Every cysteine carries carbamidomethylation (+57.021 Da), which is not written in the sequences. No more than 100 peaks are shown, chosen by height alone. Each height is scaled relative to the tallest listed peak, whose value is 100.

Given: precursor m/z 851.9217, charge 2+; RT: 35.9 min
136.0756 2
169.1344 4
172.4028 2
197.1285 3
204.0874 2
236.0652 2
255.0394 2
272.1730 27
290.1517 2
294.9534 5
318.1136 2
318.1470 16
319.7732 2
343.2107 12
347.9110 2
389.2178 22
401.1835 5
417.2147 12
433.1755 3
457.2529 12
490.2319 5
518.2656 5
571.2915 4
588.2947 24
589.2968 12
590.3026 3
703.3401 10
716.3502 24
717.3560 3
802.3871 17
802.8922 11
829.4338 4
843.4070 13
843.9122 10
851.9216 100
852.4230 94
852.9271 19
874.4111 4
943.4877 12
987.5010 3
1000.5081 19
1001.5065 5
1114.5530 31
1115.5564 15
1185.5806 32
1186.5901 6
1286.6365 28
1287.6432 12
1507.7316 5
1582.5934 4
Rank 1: VPGYTANGNIQMNAPR, almost certain, 99%
PTMs: none
Molecular formula: C72H115N23O23S
Mass error: +1.9 ppm
Explained intensity: 94%
Source protein: Calcium-activated chloride channel regulator 2 (CLCA2, Q9UQC9)
Organism: Homo sapiens
Precursor neutral mass: 1701.829 Da
Stretches of unproven order: G3-Y4, P15-R16
Assigned peaks:
ion	m/z
p(2+)	851.9216
p(2+) M+1	852.4230
y11	1185.5806
y10	1114.5530
y12	1286.6365
y2	272.1730
y5	588.2947
y6	716.3502
a4	389.2178
y9	1000.5081
p(2+) M+2	852.9271
y15(2+)	802.3871
int PGY	318.1470
y10 M+1	1115.5564
p-NH3(2+)	843.4070
y4	457.2529
y3	343.2107
y8	943.4877
y12 M+1	1287.6432
y5 M+1	589.2968
b4	417.2147
y15(2+) M+1	802.8922
p-NH3(2+) M+1	843.9122
b7	703.3401
y11 M+1	1186.5901
int PGYTA	490.2319
b5	518.2656
y9 M+1	1001.5065
b9	874.4111
y7	829.4338
b6-H2O	571.2915
a2	169.1344
y6 M+1	717.3560
b10	987.5010
b2	197.1285
y5 M+2	590.3026
Imm-Y	136.0756

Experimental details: The sample is from Homo sapiens. Fragment ions were generated by HCD.